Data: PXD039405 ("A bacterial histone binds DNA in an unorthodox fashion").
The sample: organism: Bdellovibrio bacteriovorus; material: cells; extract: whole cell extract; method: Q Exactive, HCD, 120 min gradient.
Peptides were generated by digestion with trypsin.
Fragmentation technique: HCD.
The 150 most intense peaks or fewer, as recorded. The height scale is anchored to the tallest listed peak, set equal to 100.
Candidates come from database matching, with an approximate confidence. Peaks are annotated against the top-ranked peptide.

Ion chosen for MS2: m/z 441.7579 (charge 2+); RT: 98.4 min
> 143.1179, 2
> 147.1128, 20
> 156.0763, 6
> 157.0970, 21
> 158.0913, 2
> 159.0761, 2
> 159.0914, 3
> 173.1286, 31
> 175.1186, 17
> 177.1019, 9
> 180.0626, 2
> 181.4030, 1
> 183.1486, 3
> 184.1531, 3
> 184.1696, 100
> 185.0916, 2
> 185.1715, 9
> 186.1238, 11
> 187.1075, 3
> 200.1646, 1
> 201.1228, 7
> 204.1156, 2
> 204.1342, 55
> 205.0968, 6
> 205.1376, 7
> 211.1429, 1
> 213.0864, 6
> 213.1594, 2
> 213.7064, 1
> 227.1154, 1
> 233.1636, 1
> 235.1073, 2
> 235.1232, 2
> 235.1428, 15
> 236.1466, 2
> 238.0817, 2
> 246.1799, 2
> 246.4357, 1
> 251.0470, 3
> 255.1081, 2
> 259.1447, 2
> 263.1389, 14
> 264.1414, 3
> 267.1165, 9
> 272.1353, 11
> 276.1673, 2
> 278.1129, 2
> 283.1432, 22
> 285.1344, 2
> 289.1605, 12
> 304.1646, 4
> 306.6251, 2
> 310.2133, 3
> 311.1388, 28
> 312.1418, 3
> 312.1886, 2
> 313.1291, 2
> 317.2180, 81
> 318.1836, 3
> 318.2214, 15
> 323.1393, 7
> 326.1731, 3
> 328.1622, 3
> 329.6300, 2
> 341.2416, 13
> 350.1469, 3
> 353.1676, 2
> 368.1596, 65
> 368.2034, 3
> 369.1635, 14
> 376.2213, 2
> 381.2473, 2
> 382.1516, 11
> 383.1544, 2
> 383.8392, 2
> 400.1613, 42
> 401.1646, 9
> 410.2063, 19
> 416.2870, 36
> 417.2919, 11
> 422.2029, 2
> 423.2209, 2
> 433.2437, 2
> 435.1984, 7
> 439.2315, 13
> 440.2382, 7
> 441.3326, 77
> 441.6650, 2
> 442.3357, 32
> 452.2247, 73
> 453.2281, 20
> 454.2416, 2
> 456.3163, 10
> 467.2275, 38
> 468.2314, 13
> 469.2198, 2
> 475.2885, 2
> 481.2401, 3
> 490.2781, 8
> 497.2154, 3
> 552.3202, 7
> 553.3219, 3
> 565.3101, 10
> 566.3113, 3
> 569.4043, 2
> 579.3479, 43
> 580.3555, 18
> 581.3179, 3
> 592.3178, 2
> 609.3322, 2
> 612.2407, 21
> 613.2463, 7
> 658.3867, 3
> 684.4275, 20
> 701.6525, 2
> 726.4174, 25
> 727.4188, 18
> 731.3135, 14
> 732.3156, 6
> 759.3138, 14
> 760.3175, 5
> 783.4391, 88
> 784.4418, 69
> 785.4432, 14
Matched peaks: y1 +K 147.1128 | y2 +G 204.1342 | y3 +L 317.2180 | y4 +V 416.2870 | y5 +Y 579.3479 | y6 +F 726.4174 | y7 +G 783.4391 | b2 +VG 157.0970 | b3 +F 304.1646 | b4 +Y 467.2275 | y2-H2O 186.1238 | y2-NH3 187.1075 | a3 276.1673 | a4 439.2315 | parent-NH3(2+) 433.2437 | int GFY 368.1596 | int YVL 376.2213 | int FYV 410.2063 | y2 iso1 205.1376 | y3 iso1 318.2214 | int GFY iso1 369.1635 | y4 iso1 417.2919 | a4 iso1 440.2382 | b4 iso1 468.2314 | y5 iso1 580.3555 | y6 iso1 727.4188 | y7 iso1 784.4418 | y7 iso2 785.4432
Peptide candidates:
#1 VGFYVLGK (confident)
Chemical formula: C44H67N9O10
Calculated mass: 881.5011 Da
Precursor mass error: +0.2 ppm
Share of listed intensity explained: 46%
Organism: Bdellovibrio bacteriovorus
Measured neutral mass: 881.501 Da